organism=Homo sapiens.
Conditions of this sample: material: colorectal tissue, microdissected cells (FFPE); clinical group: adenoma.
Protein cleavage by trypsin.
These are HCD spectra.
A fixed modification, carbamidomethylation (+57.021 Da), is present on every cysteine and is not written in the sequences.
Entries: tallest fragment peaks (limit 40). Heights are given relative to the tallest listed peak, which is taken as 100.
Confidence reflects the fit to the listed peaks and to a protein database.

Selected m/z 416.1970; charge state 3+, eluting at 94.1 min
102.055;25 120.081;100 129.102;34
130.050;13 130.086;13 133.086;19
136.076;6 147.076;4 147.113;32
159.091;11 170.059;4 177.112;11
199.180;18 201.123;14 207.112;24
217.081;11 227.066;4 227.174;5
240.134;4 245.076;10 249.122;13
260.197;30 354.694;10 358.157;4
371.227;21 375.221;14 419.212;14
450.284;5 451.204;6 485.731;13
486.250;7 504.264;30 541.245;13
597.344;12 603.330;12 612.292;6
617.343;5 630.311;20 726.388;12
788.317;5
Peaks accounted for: 102.055 (imm(E)) | 120.081 (imm(F)) | 129.102 (y1-H2O) | 130.086 (y1-NH3) | 147.113 (y1) | 249.122 (a2) | 354.694 (y5-H2O²⁺) | 419.212 (y6-H2O²⁺) | 450.284 (y3) | 485.731 (y7²⁺) | 541.245 (y8-H2O²⁺) | 597.344 (y4) | 726.388 (y5)
Matches:
- FEN[+0.9840]EEFFRK	secure
Mods: deamidation on N3 | Precursor mass error: +2.1 ppm | Protein: Core-binding factor subunit beta (CBFB, Q13951) | Observed mass: 1245.569 Da | Order not shown by the fragments: F1-E2, N3-E4, F7-R8